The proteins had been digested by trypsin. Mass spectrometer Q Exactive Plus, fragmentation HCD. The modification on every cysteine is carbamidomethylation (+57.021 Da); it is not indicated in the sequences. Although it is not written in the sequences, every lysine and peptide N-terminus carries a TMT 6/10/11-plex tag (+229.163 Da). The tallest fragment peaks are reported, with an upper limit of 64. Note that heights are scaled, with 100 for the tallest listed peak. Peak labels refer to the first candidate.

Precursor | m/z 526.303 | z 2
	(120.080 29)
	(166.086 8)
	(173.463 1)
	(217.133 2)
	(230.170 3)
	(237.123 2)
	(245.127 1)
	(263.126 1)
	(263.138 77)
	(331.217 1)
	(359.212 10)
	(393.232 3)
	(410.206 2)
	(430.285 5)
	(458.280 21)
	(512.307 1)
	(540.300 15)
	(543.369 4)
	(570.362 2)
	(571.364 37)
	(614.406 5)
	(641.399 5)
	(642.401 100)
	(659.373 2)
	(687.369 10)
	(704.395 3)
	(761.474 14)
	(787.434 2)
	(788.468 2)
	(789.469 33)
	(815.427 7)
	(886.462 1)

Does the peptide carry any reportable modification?
No modifications to list.

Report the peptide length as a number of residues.
Residues: 7.

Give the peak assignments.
{"y1 +F": 166.086, "y2 +P": 263.138, "y3 +F": 410.206, "b1 +E": 359.212, "b2 +V": 458.280, "b3 +I": 571.364, "b4 +A": 642.401, "b5 +F": 789.469, "y2-H2O": 245.127, "a1": 331.217, "a2": 430.285, "a3": 543.369, "a4": 614.406, "a5": 761.474, "imm. F": 120.080, "tag ion": 230.170}

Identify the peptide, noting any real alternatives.
EVIAFPF
P(correct): 0.99